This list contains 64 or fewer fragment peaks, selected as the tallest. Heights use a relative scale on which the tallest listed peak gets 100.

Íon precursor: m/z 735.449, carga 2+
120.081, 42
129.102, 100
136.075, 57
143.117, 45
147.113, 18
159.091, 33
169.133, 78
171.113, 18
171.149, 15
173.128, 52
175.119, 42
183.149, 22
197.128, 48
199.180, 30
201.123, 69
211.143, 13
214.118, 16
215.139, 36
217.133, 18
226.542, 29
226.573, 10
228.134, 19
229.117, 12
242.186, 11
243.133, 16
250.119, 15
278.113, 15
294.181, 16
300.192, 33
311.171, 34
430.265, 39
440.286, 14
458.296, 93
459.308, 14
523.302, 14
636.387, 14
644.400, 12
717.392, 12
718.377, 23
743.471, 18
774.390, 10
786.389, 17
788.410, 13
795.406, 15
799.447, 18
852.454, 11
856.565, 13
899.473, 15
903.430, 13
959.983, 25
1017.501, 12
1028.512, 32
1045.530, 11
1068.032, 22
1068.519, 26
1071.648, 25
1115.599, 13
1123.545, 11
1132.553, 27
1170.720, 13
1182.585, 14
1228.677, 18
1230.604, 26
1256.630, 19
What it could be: {"TVVVSQIVTLPSVK": "99%"}
Elemental formula: C67H120N16O20
Intensity explained: 24%
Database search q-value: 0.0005
Protein: Uridylate kinase (pyrH, H9UCA6)
Protein's organism: Fervidobacterium pennivorans
Stretches of unproven order: T1-V2, S5-Q6, T9-L10, P11-V13
Labelled peaks:
m/z 129.102: y1-H2O
m/z 201.123: b2
m/z 173.128: a2
m/z 430.265: y4
m/z 300.192: b3
m/z 1071.648: y10
m/z 743.471: y7
m/z 147.113: y1
m/z 856.565: y8
m/z 1170.720: y11
m/z 644.400: y6

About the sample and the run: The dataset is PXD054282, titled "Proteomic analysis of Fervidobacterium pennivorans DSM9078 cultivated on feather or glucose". Source species: Fervidobacterium pennivorans DSM 9078. Conditions of this sample: strain: DSM 9078; genome: CP003260. The digesting enzyme was trypsin. Mass spectrometer: Orbitrap Exploris 480.